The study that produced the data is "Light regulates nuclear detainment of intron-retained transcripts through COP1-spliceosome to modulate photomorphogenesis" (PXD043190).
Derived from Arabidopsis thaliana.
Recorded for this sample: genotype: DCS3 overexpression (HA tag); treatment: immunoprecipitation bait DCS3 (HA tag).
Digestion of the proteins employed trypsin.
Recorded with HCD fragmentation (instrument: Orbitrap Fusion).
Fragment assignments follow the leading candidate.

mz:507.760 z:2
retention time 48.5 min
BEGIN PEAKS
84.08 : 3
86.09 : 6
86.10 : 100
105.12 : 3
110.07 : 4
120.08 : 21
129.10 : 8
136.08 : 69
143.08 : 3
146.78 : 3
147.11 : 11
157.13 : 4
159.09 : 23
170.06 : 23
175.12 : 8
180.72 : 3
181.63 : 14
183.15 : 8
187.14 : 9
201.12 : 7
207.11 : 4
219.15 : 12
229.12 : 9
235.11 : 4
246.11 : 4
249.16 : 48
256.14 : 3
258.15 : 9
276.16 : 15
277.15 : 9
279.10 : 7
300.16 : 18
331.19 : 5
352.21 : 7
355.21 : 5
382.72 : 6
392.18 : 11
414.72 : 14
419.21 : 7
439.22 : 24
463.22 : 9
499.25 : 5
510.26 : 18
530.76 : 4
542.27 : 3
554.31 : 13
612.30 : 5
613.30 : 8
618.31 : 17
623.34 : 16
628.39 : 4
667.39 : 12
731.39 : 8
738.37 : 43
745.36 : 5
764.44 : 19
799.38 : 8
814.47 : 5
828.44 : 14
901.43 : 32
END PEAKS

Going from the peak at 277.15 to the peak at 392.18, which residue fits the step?
The gap equals 115.03 and corresponds to aspartate (D), which has a residue mass of 115.03.

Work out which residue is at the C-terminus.
Residue: lysine (K).

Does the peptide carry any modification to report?
No, none.

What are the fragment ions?
147.11: y1 +K
276.16: y2 +E
439.22: y3 +Y
510.26: y4 +A
623.34: y5 +L
738.37: y6 +D
901.43: y7 +Y
277.15: b2 +IY
392.18: b3 +D
129.10: y1-H2O
258.15: y2-H2O
249.16: a2
499.25: precursor-NH3 2+
201.12: int. DL-CO
207.11: int. AY-CO
229.12: int. DL
235.11: int. AY
279.10: int. YD
300.16: int. DLA
463.22: int. YDLA
84.08: Imm-K-NH3
86.10: Imm-L/I
136.08: Imm-Y

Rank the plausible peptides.
IYDLAYEK - near certain, 99%

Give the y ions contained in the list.
y1, y2, y3, y4, y5, y6 and y7.

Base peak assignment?
The peak at m/z 86.10 belongs to Imm-L/I, i.e. the immonium ion of leucine or isoleucine.

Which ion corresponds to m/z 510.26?
At m/z 510.26: y4, corresponding to the last 4 residues (AYEK), charge 1+.

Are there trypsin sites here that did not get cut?
No site was missed.